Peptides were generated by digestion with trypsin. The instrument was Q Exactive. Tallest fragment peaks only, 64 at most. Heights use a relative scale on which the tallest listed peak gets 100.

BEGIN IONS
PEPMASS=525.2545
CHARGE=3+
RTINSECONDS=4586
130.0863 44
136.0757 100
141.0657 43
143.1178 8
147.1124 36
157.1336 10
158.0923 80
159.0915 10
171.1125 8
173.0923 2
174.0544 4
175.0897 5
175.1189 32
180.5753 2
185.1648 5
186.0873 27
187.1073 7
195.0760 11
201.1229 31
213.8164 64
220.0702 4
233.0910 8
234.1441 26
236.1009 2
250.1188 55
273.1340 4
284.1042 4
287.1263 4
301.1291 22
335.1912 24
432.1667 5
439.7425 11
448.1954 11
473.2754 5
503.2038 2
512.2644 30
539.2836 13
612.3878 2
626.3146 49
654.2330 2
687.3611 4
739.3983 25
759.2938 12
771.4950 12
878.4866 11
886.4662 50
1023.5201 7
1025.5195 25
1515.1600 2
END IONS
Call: NAAMYHFLSGFTSK
Chance of being right: 99%
Alternative assignments: nothing close
Formula: C72H104N18O20S
Theoretical neutral mass: 1572.7395 Da
Explained intensity: 62%
Bond coverage: 9 of 13
Measured neutral mass: 1572.742 Da
Fragment annotation:
- y1 +K, 147.1124
- y2 +S, 234.1441
- y3 +T, 335.1912
- y5 +GF, 539.2836
- y6 +S, 626.3146
- y7 +L, 739.3983
- y8 +F, 886.4662
- y9 +H, 1023.5201
- y9^2, 512.2644
- b2 +NA, 186.0873
- y1-NH3, 130.0863
- y3-H2O^2, 159.0915
- a2, 158.0923
- int LS, 201.1229
- int YH-CO, 273.1340
- int YH, 301.1291
- int MYH, 432.1667
- int YHF, 448.1954
- int AMYH, 503.2038
- Imm-Y, 136.0757